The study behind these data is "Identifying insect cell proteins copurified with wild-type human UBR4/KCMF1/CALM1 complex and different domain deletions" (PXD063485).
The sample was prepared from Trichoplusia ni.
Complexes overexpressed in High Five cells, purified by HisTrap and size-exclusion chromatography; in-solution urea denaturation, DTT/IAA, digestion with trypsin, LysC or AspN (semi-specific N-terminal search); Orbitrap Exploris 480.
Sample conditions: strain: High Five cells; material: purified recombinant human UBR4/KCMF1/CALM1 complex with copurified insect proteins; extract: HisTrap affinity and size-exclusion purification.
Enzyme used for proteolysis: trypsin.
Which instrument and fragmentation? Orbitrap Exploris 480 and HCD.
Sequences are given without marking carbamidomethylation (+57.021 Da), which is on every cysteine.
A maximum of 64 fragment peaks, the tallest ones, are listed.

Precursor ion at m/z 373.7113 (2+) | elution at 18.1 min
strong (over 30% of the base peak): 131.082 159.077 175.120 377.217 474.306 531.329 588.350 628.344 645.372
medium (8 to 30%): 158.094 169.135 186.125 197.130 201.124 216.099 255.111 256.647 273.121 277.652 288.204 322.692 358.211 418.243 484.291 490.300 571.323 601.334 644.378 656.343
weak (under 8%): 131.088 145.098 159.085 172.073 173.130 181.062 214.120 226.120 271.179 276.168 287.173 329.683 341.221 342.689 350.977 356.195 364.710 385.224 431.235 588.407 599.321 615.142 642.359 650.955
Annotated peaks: 131.082 a2, 158.094 y1-NH3, 159.077 b2, 172.073 int(GN), 173.130 int(SI-CO), 175.120 y1, 186.125 int(NV-CO), 201.124 int(SI), 214.120 int(NV), 255.111 b3-H2O, 271.179 y2-NH3, 273.121 b3, 288.204 y2, 358.211 y3-NH3, 364.710 parent-H2O²⁺, 474.306 y4, 571.323 y5-NH3, 588.350 y5, 628.344 y6-NH3, 645.372 y6
Interpretation: TGNVSIR (98%)
PTMs: none | Molecular formula: C30H55N11O11 | Cleavages seen: 5 of 6 | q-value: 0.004 | Precursor neutral mass: 745.408 Da | Residues whose order the peaks leave open: V4-S5